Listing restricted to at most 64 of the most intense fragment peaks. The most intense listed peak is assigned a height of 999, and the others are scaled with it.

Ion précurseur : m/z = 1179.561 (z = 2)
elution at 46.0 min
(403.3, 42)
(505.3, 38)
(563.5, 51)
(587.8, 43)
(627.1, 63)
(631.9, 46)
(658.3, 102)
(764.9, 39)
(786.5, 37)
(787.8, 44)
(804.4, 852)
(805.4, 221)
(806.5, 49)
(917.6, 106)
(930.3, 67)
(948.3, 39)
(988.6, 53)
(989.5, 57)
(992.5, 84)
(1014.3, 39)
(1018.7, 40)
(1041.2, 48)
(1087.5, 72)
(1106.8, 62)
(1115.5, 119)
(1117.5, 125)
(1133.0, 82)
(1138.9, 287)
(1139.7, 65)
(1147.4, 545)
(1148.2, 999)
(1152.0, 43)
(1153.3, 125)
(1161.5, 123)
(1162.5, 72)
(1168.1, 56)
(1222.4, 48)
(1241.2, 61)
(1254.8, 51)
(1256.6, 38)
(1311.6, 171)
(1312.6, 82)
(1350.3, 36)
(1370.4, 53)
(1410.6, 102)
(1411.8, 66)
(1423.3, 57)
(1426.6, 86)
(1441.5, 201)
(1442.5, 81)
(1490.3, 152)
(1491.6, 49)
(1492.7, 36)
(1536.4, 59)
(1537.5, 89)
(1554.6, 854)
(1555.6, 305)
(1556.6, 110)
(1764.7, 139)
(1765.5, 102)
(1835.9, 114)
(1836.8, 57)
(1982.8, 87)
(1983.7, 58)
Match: KGETFSC[Trioxidation]M[Oxidation]VGHEALPLAFTQK
ID confidence: good, 85%
Modifications: trioxidation on C7 and oxidation on M8
Bond coverage: 11 of 20
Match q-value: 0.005
Assigned peaks: 505.3 y4-H2O; 786.5 y7-H2O; 804.4 y7; 805.4 y7 M+1; 917.6 y8; 930.3 b8-H2O; 948.3 b8; 988.6 y9; 1115.5 y20(2+); 1117.5 y10; 1241.2 b11; 1254.8 y11; 1311.6 y12; 1312.6 y12 M+1; 1370.4 b12; 1410.6 y13; 1411.8 y13 M+1; 1441.5 b13; 1442.5 b13 M+1; 1536.4 b14-H2O; 1537.5 b14-NH3; 1554.6 b14; 1555.6 b14 M+1; 1764.7 b16; 1835.9 b17; 1836.8 b17 M+1; 1982.8 b18; 1983.7 b18 M+1

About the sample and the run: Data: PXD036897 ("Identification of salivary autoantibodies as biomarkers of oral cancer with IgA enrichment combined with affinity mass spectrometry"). The sample was taken from Homo sapiens. The sample: run type: fraction series; strain: OECM-1 and SCC4 cell lysate (mixed); material: antigens immunoprecipitated with salivary IgA; treatment: pull-down with pooled salivary IgA (peptide M beads); extract: SDS-PAGE in-gel tryptic digest; fraction: gel slice 05. Digested with trypsin. Tandem mass spectra were obtained on LTQ Orbitrap XL by means of CID fragmentation. Fragments were measured at unit resolution, so match them within 0.5 m/z.